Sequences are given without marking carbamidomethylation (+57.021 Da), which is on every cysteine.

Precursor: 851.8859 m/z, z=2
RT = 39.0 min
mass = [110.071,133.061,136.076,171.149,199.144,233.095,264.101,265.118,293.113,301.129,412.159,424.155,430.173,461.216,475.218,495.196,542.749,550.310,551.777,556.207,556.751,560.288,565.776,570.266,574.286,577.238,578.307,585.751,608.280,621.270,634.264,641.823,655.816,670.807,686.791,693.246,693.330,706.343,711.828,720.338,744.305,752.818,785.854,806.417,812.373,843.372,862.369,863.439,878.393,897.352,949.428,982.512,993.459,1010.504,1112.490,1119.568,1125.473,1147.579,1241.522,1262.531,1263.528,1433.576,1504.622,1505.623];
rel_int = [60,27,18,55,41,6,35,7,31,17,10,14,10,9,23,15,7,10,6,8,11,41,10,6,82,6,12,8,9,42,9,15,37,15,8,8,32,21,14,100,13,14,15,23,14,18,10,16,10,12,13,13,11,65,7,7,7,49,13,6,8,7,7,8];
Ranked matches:
* VVAGNHDIGFHYEMN	99%
PTMs: none
Chemical formula: C75H107N21O23S
Bonds covered: 12 of 14
Protein: Metallophosphoesterase 1 (MPPE1, Q53F39)
Protein's organism: Homo sapiens
Neutral mass: 1701.757 Da
Assigned peaks: 110.071 -> Imm-H, 133.061 -> y1, 136.076 -> Imm-Y, 171.149 -> a2, 199.144 -> b2, 264.101 -> y2, 265.118 -> int YE-CO, 293.113 -> int YE, 301.129 -> int HY, 412.159 -> int HYE-H2O, 424.155 -> int YEM, 430.173 -> int HYE, 550.310 -> a6, 556.207 -> y4, 560.288 -> b6-H2O, 565.776 -> b11-NH3++, 574.286 -> b11++, 577.238 -> int FHYE, 578.307 -> b6, 655.816 -> b12++, 693.330 -> b7, 711.828 -> b13-NH3++, 720.338 -> b13++, 744.305 -> y13-NH3++, 752.818 -> y13++, 785.854 -> b14++, 806.417 -> b8, 843.372 -> parent-NH3++, 863.439 -> b9, 897.352 -> y7, 982.512 -> a10, 1010.504 -> b10, 1119.568 -> a11, 1125.473 -> y9, 1147.579 -> b11, 1262.531 -> y10, 1263.528 -> y10 iso1, 1433.576 -> y12, 1504.622 -> y13, 1505.623 -> y13 iso1

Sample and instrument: The material is from Homo sapiens. Which fragmentation method? HCD.